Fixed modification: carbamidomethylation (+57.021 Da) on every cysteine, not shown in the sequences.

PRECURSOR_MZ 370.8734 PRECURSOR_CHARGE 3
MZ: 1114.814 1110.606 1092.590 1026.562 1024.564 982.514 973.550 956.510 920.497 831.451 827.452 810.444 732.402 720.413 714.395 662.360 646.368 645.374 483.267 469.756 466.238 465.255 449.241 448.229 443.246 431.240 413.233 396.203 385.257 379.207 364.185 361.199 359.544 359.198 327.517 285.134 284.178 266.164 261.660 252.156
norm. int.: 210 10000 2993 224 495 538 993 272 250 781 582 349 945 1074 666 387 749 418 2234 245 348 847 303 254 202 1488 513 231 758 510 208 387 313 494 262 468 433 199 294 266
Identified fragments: b3-H2O = 361.199, b3 = 379.207, y3 = 431.240, b4-H2O = 448.229, SK(hib)F internal = 449.241, b4 = 466.238, y4 = 645.374, b5-H2O = 662.360, y5-H2O = 714.395, y5 = 732.402, b6 = 827.452, y7-NH3 = 956.510, y7 = 973.550, p = 1110.606
Likeliest peptide: HLQSK(hib)FHK
Match probability: 0.90
Mods: hydroxyisobutyrylation on K5
Formula: C51H79N15O13
Error: +0.2 ppm
Backbone bonds with an ion: 5 of 7
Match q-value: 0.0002
Order not shown by the fragments: L2-Q3, H7-K8

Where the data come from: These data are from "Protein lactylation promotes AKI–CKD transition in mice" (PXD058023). The specimen is from Mus musculus. Sample details: material: kidney. Digested with trypsin. Data acquired on timsTOF Pro. Where isotope peaks gave a fragment's charge, it was converted to its singly charged m/z.